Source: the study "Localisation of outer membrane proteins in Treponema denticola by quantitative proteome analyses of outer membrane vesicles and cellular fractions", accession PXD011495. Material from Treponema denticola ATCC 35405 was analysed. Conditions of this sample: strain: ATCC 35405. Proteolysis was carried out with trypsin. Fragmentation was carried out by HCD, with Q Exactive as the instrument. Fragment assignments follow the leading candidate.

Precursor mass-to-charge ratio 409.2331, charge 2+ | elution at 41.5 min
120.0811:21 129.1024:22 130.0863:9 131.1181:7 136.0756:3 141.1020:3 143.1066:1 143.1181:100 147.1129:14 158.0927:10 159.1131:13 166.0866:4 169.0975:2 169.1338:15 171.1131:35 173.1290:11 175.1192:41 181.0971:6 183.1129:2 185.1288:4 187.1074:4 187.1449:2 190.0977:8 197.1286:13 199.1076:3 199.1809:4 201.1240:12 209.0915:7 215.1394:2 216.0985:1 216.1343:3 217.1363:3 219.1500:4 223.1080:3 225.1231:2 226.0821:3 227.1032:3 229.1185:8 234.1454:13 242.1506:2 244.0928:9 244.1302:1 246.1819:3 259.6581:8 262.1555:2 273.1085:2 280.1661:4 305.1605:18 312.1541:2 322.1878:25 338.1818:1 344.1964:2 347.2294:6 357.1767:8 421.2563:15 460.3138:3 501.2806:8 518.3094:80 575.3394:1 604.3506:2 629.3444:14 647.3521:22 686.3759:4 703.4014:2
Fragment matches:
175.1192: y1+ +R
322.1878: y2+ +F
421.2563: y3+ +V
518.3094: y4+ +P
259.6581: y4++
647.3521: y5+ +E
171.1131: b2+ +AV
158.0927: y1-NH3+
305.1605: y2-NH3+
501.2806: y4-NH3+
629.3444: y5-H2O+
143.1181: a2+
169.1338: internal-PV-CO
197.1286: internal-PV
199.1076: internal-EP-CO
201.1240: internal-VE-CO
209.0915: internal-EP-H2O
227.1032: internal-EP
229.1185: internal-VE
344.1964: internal-PVF
120.0811: F immonium
Peptide matches:
- AVEPVFR | firm
Chemical formula: C38H60N10O10; Calculated monoisotopic mass: 816.4494 Da; Precursor mass error: +2.8 ppm; Matched intensity: 69%; Protein match: Uncharacterized protein (TDE_1944, Q73LC1); Organism: Treponema denticola; Precursor neutral mass: 816.452 Da
Looks chimeric with: IQDILSK/2 at m/z 408.75, with y1+ 147.1129, y2+ 234.1454, b2+ 242.1506, y3+ 347.2294, b3+ 357.1767, y4+ 460.3138, y5+ 575.3394, y6+ 703.4014